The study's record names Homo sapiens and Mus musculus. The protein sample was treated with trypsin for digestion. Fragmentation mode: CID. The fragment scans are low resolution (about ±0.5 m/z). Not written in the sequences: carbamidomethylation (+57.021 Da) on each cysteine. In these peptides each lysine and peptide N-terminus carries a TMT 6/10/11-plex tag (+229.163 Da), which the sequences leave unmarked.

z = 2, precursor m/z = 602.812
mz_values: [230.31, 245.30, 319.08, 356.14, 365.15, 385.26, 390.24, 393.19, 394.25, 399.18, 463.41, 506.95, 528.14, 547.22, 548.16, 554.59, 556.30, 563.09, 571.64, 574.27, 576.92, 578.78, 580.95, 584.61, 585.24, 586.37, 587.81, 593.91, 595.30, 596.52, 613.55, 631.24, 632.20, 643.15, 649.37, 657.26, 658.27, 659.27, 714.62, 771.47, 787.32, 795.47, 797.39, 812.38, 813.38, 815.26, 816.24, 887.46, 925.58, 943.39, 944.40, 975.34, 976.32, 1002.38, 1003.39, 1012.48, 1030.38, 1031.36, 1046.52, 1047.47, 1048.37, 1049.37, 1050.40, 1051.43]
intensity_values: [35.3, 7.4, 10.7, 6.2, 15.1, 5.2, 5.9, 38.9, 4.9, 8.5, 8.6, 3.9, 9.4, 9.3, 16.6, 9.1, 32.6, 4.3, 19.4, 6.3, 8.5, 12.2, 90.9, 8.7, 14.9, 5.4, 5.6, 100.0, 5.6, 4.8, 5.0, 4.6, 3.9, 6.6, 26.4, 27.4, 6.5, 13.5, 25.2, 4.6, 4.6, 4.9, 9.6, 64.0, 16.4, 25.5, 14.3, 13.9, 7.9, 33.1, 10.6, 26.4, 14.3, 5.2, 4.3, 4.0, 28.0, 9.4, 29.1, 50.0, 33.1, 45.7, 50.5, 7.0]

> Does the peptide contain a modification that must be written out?
No, nothing to report.

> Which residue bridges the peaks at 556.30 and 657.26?
Difference 100.96, in line with threonine (T) (residue mass 101.05).

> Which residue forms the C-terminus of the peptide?
R, arginine.

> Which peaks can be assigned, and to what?
y3 +QSR (390.24), y5 +GT (548.16), y6 +T (649.37), y7 +Y (812.38), b1 +Y (393.19), b2 +Y (556.30), b3 +T (657.26), b5 +GT (815.26), b6 +Q (943.39), b7 +S (1030.38), y6-18 (631.24), b5-18 (797.39), b6-18 (925.58), b7-18 (1012.48), a1 (365.15), a2 (528.14), a5 (787.32), a7 (1002.38), precursor-18^2 (593.91), b1 M+1 (394.25), b3 M+1 (658.27), y7 M+1 (813.38), b5 M+1 (816.24), b6 M+1 (944.40), b7 M+1 (1031.36)

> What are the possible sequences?
YYTGTQSR [0.99]

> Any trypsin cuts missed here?
No missed cleavages.

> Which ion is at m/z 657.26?
Ion b3 is the peak at m/z 657.26: the first 3 residues (YYT), charge 1+.